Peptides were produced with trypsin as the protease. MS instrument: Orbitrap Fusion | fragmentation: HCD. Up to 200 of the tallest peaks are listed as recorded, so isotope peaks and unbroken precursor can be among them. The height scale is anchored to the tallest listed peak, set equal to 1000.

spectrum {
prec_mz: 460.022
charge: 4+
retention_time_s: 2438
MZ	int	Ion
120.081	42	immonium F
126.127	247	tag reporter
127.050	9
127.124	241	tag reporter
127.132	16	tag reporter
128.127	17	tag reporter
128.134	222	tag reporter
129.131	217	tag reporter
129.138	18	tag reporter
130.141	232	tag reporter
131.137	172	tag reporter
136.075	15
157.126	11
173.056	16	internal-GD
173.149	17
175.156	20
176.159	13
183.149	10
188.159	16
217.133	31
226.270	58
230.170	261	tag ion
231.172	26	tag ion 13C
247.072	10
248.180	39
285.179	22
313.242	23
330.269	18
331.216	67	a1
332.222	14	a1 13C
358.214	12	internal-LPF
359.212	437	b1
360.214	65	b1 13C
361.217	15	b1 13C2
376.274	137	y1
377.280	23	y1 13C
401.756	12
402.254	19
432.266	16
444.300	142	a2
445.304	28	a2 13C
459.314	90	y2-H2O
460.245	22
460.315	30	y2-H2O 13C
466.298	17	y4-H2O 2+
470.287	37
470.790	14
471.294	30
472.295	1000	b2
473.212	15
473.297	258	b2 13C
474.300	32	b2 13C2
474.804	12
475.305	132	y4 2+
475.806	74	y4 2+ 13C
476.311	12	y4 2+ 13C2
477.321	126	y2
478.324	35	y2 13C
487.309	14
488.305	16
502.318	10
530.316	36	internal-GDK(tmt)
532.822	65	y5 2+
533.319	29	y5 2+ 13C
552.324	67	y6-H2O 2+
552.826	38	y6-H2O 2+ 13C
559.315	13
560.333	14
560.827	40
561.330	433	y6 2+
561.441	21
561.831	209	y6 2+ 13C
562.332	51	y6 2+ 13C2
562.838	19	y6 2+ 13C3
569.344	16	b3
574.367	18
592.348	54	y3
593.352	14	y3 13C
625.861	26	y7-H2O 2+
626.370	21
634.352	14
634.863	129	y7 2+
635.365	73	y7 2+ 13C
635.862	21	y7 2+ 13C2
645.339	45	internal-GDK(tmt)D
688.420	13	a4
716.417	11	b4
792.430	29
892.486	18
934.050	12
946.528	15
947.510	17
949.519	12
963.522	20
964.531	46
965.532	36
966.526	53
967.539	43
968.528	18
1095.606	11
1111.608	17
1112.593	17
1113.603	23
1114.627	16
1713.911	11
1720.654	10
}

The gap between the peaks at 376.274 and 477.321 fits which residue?
Gap of 101.047 observed, consistent with residue mass 101.048 for threonine (T).

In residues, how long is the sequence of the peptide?
10 residues.

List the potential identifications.
- (tmt)-ELPFGDK(tmt)DTK(tmt) | 99%

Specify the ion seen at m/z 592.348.
It is y3 at m/z 592.348: the last 3 residues (DTK), charge 1+.

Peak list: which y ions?
y1, y2, y3, y4, y5, y6 and y7.